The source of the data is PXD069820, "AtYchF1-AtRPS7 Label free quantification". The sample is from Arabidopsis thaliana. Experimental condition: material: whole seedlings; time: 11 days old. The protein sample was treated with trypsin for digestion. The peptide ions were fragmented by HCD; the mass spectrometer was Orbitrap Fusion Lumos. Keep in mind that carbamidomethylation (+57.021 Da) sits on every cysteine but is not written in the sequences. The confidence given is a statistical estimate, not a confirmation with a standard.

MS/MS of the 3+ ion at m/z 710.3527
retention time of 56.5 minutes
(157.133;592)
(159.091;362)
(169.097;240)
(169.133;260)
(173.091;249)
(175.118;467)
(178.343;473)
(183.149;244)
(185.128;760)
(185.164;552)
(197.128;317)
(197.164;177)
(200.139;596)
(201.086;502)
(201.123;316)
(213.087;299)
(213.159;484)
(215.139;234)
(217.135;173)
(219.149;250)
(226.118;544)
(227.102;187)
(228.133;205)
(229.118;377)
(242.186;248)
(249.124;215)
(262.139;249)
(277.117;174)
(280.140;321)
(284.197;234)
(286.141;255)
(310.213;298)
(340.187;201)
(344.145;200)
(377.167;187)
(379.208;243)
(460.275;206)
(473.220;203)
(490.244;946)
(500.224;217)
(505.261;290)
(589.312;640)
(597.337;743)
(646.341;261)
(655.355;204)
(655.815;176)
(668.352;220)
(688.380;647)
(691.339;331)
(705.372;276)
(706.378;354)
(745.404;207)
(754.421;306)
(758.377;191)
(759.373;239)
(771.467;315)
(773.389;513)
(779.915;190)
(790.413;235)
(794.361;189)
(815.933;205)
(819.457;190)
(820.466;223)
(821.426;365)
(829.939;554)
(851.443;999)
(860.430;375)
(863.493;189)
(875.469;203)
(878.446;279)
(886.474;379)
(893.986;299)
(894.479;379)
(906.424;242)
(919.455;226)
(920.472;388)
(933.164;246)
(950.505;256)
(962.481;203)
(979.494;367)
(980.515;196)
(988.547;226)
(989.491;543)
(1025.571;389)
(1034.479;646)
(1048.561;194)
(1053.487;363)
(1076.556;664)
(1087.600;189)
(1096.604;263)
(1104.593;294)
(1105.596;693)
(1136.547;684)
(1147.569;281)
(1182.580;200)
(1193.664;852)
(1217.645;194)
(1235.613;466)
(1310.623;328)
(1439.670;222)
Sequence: MKPELCFFPQYVVPSMR
Est. probability: 99%
Modifications: only the fixed ones | Formula: C98H149N23O24S3 | Mass error: +2.6 ppm | Matched intensity: 17% | Bonds covered: 8 of 16 | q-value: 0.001 | Precursor neutral mass: 2128.036 Da | Order not fixed by the main ion series: M1-F7, P14-M16
Fragment ions: y7 851.443, y4 490.244, y9 1076.556, y6 688.380, y5 589.312, y1 175.118, y8 979.494, b8 1053.487, b7 906.424, y8-NH3 962.481, y4-NH3 473.220
Probably mixed in: NIPAGTLVYVAFR [z=2] - b2 228.133, y5 655.355, y6 754.421, y9 1025.571, y11 1193.664